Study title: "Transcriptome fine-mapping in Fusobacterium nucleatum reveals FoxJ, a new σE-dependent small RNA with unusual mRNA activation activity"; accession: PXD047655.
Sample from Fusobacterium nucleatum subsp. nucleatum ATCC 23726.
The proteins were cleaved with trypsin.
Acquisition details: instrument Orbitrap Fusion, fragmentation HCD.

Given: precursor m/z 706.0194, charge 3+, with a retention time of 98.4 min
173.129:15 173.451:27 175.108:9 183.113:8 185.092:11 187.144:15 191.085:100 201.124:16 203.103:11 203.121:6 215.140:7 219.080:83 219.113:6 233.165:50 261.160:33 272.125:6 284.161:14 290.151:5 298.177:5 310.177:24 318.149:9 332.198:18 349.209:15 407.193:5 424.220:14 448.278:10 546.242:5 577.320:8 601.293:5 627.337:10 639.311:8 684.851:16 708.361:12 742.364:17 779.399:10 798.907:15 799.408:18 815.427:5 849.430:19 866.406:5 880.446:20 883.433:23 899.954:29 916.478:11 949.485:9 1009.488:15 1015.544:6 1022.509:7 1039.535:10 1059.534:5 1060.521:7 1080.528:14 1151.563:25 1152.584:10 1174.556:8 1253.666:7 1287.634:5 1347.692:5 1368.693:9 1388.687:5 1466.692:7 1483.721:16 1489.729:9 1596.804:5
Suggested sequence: SMVTTLDDTLRPFSQNYK [0.99]
Molecular formula: C92H146N24O31S
Cleavages seen: 12 of 17
Protein: 2-hydroxyglutaryl-CoA dehydratase D-component (hgdB, D5RC19)
Position in protein: 95-112
Cleavage: one end was not made by the enzyme
Order not shown by the fragments: S1-M2, T9-L10, P12-F13, S14-Q15, Y17-K18
Identified fragments:
ion	m/z
a_2	191.085
b_2	219.080
y_15++	899.954
y_2	310.177
y_7	883.433
y_14++	849.430
y_13++ isotope	799.408
y_12++	742.364
y_12	1483.721
y_11++	684.851
int VT	201.124
int TL-CO	187.144
y_13++	798.907
int VT-CO	173.129
y_3	424.220
int TT	203.103
int TT-H2O	185.092
y_10++	627.337
y_8	1039.535
y_16++	949.485
y_11	1368.693
b_3	318.149
int TT-CO	175.108
y_5	639.311
int VT-H2O	183.113
int TL	215.140
y_8-NH3	1022.509
y_12-NH3	1466.692
y_10	1253.666
y_13	1596.804
y_3-NH3	407.193
y_7-NH3	866.406
a_3	290.151